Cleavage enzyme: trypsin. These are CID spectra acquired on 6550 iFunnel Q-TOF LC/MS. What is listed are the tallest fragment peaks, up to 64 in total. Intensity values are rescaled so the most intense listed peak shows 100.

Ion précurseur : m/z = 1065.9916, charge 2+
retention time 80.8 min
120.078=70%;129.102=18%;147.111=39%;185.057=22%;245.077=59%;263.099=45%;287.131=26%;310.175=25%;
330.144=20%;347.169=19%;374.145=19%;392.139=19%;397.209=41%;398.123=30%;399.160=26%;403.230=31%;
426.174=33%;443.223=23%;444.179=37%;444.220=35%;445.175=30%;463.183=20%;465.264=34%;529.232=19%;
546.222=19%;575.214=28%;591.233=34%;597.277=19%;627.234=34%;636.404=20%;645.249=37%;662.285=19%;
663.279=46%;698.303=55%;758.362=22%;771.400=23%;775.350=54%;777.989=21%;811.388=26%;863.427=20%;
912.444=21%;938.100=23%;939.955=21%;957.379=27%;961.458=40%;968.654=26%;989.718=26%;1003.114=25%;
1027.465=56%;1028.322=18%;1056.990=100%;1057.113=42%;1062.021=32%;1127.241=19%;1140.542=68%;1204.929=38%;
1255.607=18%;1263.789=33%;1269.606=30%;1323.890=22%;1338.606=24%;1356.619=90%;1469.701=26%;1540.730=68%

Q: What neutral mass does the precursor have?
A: Result 2129.969 Da; calc: (m/z − 1.00728) × 2.

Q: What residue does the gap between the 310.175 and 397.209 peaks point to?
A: The peaks are 87.034 apart, matching serine (S) with residue mass 87.032.

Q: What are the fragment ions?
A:
129.102 y1-H2O
147.111 y1
245.077 int. DE
310.175 y2
330.144 b3-NH3
347.169 b3
397.209 y3
445.175 b4-NH3
463.183 int. AFDE
591.233 b5
645.249 b6-NH3
662.285 b6
698.303 y6
775.350 b7
811.388 y7
912.444 y8
1027.465 y9
1056.990 precursor-H2O++
1140.542 y10
1269.606 y11
1338.606 y12-H2O
1356.619 y12
1469.701 y13
1540.730 y14

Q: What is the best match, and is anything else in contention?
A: QAFDEAISELDTLGEDSYK
Confidence: 99%

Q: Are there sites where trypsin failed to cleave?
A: No site was missed.

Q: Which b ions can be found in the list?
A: b3, b5, b6 and b7.